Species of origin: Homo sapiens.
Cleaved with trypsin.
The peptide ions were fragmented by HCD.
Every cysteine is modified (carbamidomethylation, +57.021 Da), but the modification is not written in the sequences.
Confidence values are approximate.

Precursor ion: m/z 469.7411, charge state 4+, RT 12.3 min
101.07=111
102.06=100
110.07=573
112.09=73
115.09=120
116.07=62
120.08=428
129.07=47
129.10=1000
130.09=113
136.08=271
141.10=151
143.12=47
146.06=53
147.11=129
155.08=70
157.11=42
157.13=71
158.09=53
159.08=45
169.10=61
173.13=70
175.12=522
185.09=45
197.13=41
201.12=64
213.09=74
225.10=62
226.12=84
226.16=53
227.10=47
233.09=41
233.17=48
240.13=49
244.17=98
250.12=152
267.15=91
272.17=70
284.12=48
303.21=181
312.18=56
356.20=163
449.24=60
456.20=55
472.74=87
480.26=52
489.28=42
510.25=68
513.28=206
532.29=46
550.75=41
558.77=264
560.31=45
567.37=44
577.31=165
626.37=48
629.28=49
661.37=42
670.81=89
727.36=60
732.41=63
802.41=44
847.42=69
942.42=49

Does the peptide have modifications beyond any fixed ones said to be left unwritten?
Modifications to report: none.

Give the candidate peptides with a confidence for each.
  KFFLSHPAYRHMADR	0.99

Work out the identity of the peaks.
110.07 = immonium H, 112.09 = immonium R-NH3, 120.08 = immonium F, 136.08 = immonium Y, 157.11 = y1-H2O, 158.09 = y1-NH3, 175.12 = y1, 312.18 = b5 2+, 510.25 = y8 2+, 558.77 = y9 2+, 629.28 = y5, 670.81 = y11 2+, 727.36 = y12 2+

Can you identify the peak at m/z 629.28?
The peak at m/z 629.28 comes from y5, that is, the last 5 residues (HMADR), charge 1+.

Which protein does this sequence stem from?
Dynamin-2 (DNM2, P50570), residues 257 to 271.